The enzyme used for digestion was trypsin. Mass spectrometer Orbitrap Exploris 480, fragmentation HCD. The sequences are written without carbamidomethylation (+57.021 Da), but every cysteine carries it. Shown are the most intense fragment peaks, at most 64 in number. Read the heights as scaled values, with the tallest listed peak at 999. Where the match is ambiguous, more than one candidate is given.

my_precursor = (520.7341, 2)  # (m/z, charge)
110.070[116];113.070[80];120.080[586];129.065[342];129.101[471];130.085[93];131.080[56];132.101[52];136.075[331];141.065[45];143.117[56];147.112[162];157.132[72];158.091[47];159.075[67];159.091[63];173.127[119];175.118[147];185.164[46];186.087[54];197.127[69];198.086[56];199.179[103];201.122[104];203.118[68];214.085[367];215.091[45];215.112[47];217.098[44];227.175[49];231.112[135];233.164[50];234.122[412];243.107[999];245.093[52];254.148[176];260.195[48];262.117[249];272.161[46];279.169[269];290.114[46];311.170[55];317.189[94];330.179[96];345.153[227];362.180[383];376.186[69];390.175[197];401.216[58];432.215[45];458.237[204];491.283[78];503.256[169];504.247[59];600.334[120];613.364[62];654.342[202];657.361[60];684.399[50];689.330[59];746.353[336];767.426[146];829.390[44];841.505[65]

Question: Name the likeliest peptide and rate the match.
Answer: {"FM[Oxidation]GWADAAR": 0.99}

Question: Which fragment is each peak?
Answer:
Imm-F 120.080
y1-NH3 158.091
Imm-W 159.091
y1 175.118
b2-CH4SO 231.112
y3 317.189
y4 432.215
y5 503.256
y6 689.330
y7 746.353
y8-CH4SO 829.390

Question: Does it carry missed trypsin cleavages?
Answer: No missed sites.